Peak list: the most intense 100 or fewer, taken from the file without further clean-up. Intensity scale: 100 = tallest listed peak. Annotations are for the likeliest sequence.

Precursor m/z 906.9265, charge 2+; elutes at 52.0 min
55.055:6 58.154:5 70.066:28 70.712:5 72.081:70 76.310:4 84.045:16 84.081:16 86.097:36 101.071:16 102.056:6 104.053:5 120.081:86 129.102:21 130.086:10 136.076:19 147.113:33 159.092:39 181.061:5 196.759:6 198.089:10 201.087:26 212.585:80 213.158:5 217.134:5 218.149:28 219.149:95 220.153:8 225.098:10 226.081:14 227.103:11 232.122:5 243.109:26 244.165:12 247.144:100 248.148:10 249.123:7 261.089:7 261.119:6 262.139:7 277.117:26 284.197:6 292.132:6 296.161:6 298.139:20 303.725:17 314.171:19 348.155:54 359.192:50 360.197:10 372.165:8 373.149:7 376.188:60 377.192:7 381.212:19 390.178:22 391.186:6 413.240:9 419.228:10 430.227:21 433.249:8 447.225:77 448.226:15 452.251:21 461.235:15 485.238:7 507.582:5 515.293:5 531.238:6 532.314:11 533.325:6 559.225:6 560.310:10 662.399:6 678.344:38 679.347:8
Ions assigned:
y_1 147.113
y_2 218.149
y_3 381.212
y_4 452.251
y_6 678.344
b_2 247.144
b_3 376.188
b_4 447.225
b_5 560.310
y_1-H2O 129.102
y_1-NH3 130.086
a_2 219.149
a_4 419.228
a_5 532.314
int. EA 201.087
int. EP 227.103
int. FE-CO 249.123
int. ME 261.089
int. FE 277.117
int. EAI-H2O 296.161
int. PEA 298.139
int. EAI 314.171
int. FEA 348.155
imm. P 70.066
imm. V 72.081
imm. E-H2O 84.045
imm. K-NH3 84.081
imm. L/I 86.097
imm. E 102.056
imm. M 104.053
imm. F 120.081
imm. Y 136.076
a_2 M+1 220.153
b_2 M+1 248.148
b_3 M+1 377.192
b_4 M+1 448.226
y_6 M+1 679.347
Best match: VFEAIMEGEEPEAYAK (0.99)
Modified residues: none | Chemical formula: C81H121N17O28S | Theoretical neutral mass: 1811.8288 Da | Precursor mass error: +5.3 ppm | From protein: Aspartyl/glutamyl-tRNA(Asn/Gln) amidotransferase subunit B (gatB, A0ABN9YS00) | Organism: Fructobacillus tropaeoli | Measured neutral mass: 1811.838 Da | Order not fixed by the main ion series: V1-F2, M6-E10, P11-E12

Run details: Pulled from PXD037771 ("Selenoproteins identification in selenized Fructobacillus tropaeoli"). The origin of the sample is Fructobacillus tropaeoli. Recorded for this sample: strain: CRL 2034; material: cell-free extract; medium: MRSf; time: 24 h growth; extract: size-exclusion chromatography selenium peak fraction, trypsin digest. Cleaved with trypsin. Data were collected with HCD fragmentation on Q Exactive HF.